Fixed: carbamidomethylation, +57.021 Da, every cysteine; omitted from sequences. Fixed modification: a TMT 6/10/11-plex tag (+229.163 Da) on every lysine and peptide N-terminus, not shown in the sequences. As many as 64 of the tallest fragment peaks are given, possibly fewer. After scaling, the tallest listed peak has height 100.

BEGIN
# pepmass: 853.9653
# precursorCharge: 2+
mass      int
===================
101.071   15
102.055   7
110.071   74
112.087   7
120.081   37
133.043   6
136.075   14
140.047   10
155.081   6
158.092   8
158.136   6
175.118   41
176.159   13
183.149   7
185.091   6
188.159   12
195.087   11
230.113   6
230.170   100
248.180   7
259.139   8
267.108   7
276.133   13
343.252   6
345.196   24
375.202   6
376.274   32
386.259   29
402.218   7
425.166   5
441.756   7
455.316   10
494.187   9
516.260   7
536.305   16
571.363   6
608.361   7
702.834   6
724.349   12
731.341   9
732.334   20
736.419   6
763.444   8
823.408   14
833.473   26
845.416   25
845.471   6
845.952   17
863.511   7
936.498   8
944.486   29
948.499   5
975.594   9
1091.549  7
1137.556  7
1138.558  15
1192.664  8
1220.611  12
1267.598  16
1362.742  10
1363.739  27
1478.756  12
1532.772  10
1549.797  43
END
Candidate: DGNSELVFQVITR, probability 0.99
Modifications: only the fixed ones | Monoisotopic mass: 1705.9202 Da | Mass error: -2.4 ppm | Share of listed intensity explained: 39% | Protein match: Gamma-secretase-activating protein C-terminal domain-containing protein (NEMVEDRAFT_v1g237945, A7RFW0) | Residues: 789-801 | Observed mass: 1705.916 Da | Residues the ladder does not order: S4-E5, Q9-T12
Marked peaks:
y1: 175.118
y6: 763.444
y8: 975.594
y12: 1362.742
b1: 345.196
b2: 402.218
b3: 516.260
b5: 732.334
b6: 845.416
b7: 944.486
b8: 1091.549
y1-NH3: 158.092
y2-NH3: 259.139
VFQ internal: 375.202
Imm-Q: 101.071
Imm-E: 102.055
Imm-R-NH3: 112.087
Imm-F: 120.081
whole tag: 230.170

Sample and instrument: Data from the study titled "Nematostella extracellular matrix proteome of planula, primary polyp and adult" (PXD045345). The sample was obtained from Nematostella vectensis. Conditions of this sample: material: decellularized mesoglea (extracellular matrix). Peptides were generated by digestion with trypsin. The data come from Q Exactive.